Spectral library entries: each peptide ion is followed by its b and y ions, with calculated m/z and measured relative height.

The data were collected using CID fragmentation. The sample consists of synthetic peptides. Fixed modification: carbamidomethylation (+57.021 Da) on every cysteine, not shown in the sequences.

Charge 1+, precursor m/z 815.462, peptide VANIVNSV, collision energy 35
#1 285.156 <11%> (b3)
#2 319.161 <2%> (y3)
#3 398.240 <46%> (b4)
#4 418.230 <7%> (y4)
#5 497.308 <81%> (b5)
#6 531.314 <6%> (y5)
#7 611.351 <49%> (b6)
#8 645.357 <11%> (y6)
#9 698.383 <100%> (b7)
#10 716.394 <7%> (y7)

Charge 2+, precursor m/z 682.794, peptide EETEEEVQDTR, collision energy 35
#1 259.092 <16%> (b2)
#2 276.167 <17%> (y2)
#3 360.140 <12%> (b3)
#4 374.185 <4%> (y6^2)
#5 391.194 <42%> (y3)
#6 489.183 <12%> (b4)
#7 503.228 <3%> (y8^2)
#8 519.252 <100%> (y4)
#9 553.752 <22%> (y9^2)
#10 618.225 <76%> (b5)
#11 747.268 <75%> (b6)
#12 846.336 <25%> (b7)
#13 876.406 <65%> (y7)
#14 974.395 <20%> (b8)
#15 1005.448 <17%> (y8)
#16 1089.422 <9%> (b9)
#17 1106.496 <33%> (y9)

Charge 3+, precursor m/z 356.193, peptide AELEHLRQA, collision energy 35
#1 201.087 <14%> (b2)
#2 312.682 <3%> (y5^2)
#3 377.204 <4%> (y6^2)
#4 433.746 <100%> (y7^2)
#5 487.299 <1%> (y4)
#6 489.262 <7%> (b8^2)
#7 498.267 <14%> (y8^2)

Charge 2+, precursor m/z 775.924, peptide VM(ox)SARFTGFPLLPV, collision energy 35
#1 328.223 <3%> (y3)
#2 538.360 <28%> (y5)
#3 555.774 <3%> (b10^2)
#4 561.281 <1%> (b5)
#5 612.316 <22%> (b11^2)
#6 652.872 <2%> (y12^2)
#7 668.858 <100%> (b12^2)
#8 685.428 <2%> (y6)
#9 708.350 <5%> (b6)
#10 717.384 <7%> (b13^2)
#11 726.389 <3%> (y13^2)
#12 742.450 <2%> (y7)
#13 809.397 <3%> (b7)
#14 866.419 <2%> (b8)
#15 1013.487 <54%> (b9)
#16 1223.624 <6%> (b11)
#17 1304.736 <1%> (y12)
#18 1336.708 <75%> (b12)

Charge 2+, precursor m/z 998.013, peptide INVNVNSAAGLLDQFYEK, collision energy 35
#1 327.203 <4%> (b3)
#2 439.219 <14%> (y3)
#3 441.246 <6%> (b4)
#4 540.314 <25%> (b5)
#5 556.785 <4%> (y9^2)
#6 586.287 <20%> (y4)
#7 592.303 <3%> (y10^2)
#8 627.822 <7%> (y11^2)
#9 654.357 <6%> (b6)
#10 671.338 <3%> (y12^2)
#11 714.346 <20%> (y5)
#12 728.359 <4%> (y13^2)
#13 741.389 <11%> (b7)
#14 777.894 <14%> (y14^2)
#15 812.426 <16%> (b8)
#16 829.373 <59%> (y6)
#17 834.915 <7%> (y15^2)
#18 883.463 <22%> (b9)
#19 884.449 <42%> (y16^2)
#20 940.485 <15%> (b10)
#21 941.471 <12%> (y17^2)
#22 942.457 <67%> (y7)
#23 1053.569 <18%> (b11)
#24 1055.541 <18%> (y8)
#25 1112.562 <100%> (y9)
#26 1166.653 <18%> (b12)
#27 1183.599 <65%> (y10)
#28 1254.636 <35%> (y11)
#29 1281.680 <14%> (b13)
#30 1341.668 <27%> (y12)
#31 1409.738 <7%> (b14)
#32 1455.711 <61%> (y13)
#33 1554.780 <14%> (y14)
#34 1556.807 <11%> (b15)
#35 1668.823 <12%> (y15)
#36 1719.870 <6%> (b16)
#37 1767.891 <2%> (y16)
#38 1848.913 <6%> (b17)

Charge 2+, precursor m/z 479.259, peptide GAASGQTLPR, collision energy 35
#1 175.119 <11%> (y1)
#2 200.103 <11%> (b3)
#3 272.172 <100%> (y2)
#4 287.135 <18%> (b4)
#5 307.685 <4%> (y5^2)
#6 336.195 <4%> (y6^2)
#7 344.156 <13%> (b5)
#8 379.711 <25%> (y7^2)
#9 385.256 <42%> (y3)
#10 415.230 <80%> (y8^2)
#11 450.749 <29%> (y9^2)
#12 472.215 <22%> (b6)
#13 486.303 <31%> (y4)
#14 573.263 <40%> (b7)
#15 614.362 <35%> (y5)
#16 671.383 <55%> (y6)
#17 686.347 <51%> (b8)
#18 758.416 <45%> (y7)
#19 783.400 <5%> (b9)
#20 829.453 <15%> (y8)

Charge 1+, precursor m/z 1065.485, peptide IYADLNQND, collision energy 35
#1 348.192 <2%> (b3)
#2 376.146 <6%> (y3)
#3 463.219 <18%> (b4)
#4 490.189 <36%> (y4)
#5 576.303 <20%> (b5)
#6 603.273 <30%> (y5)
#7 690.346 <58%> (b6)
#8 718.300 <26%> (y6)
#9 789.337 <40%> (y7)
#10 818.404 <100%> (b7)
#11 932.447 <71%> (b8)
#12 952.401 <14%> (y8)

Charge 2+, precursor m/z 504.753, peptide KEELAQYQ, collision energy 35
#1 147.076 <8%> (y1)
#2 258.145 <5%> (b2)
#3 310.140 <100%> (y2)
#4 350.187 <1%> (b6^2)
#5 387.187 <10%> (b3)
#6 431.719 <7%> (b7^2)
#7 438.198 <39%> (y3)
#8 500.271 <1%> (b4)
#9 571.309 <48%> (b5)
#10 622.320 <10%> (y5)
#11 699.367 <83%> (b6)
#12 751.362 <5%> (y6)
#13 862.430 <58%> (b7)

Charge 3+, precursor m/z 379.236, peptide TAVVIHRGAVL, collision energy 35
#1 132.102 <3%> (y1)
#2 173.092 <11%> (b2)
#3 326.698 <3%> (y6^2)
#4 371.229 <3%> (b4)
#5 383.240 <2%> (y7^2)
#6 432.774 <9%> (y8^2)
#7 453.269 <7%> (b9^2)
#8 482.309 <100%> (y9^2)
#9 502.804 <18%> (b10^2)
#10 515.330 <2%> (y5)
#11 517.827 <28%> (y10^2)
#12 652.389 <2%> (y6)
#13 765.473 <1%> (y7)

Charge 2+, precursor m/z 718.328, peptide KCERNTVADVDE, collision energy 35
#1 263.087 <4%> (y2)
#2 362.156 <2%> (y3)
#3 444.721 <4%> (b7^2)
#4 477.183 <1%> (y4)
#5 480.240 <8%> (b8^2)
#6 537.753 <50%> (b9^2)
#7 548.220 <4%> (y5)
#8 574.277 <2%> (b4)
#9 587.288 <28%> (b10^2)
#10 644.801 <100%> (b11^2)
#11 647.288 <2%> (y6)
#12 654.280 <9%> (y11^2)
#13 688.320 <5%> (b5)
#14 789.367 <4%> (b6)
#15 862.379 <1%> (y8)
#16 888.436 <15%> (b7)
#17 959.473 <13%> (b8)
#18 1018.480 <3%> (y9)
#19 1074.500 <12%> (b9)
#20 1147.523 <2%> (y10)
#21 1173.568 <3%> (b10)
#22 1288.595 <2%> (b11)
#23 1307.553 <8%> (y11)